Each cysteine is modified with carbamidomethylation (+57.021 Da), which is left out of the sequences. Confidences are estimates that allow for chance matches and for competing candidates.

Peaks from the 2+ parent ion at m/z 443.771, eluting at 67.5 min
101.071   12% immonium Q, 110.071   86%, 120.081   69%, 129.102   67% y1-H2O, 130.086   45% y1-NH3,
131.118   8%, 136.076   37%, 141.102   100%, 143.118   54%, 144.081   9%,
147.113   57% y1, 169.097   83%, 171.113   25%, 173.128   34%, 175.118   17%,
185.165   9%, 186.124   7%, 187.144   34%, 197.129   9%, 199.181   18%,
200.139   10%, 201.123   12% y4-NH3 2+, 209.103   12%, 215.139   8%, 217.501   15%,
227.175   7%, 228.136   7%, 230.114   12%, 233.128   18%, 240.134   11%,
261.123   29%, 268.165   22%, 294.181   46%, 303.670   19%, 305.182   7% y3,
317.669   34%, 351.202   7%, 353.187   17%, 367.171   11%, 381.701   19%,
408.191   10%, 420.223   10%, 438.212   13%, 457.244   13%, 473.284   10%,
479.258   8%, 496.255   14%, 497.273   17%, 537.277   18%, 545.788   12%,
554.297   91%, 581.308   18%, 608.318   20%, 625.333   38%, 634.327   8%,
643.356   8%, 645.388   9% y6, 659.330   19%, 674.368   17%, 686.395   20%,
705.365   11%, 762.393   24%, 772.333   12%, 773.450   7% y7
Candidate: IQNLLGTK [0.90]
Matched intensity: 14%
Backbone bonds with an ion: 4 of 7
Organism: Homo sapiens
Neutral mass: 885.527 Da

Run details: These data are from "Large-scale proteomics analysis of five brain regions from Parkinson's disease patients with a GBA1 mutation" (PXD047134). The sample material stems from Homo sapiens. Recorded for this sample: material: brain tissue; clinical group: idiopathic Parkinson's disease. Peptides were produced with trypsin as the protease. Instrument = Q Exactive HF; fragmentation = HCD.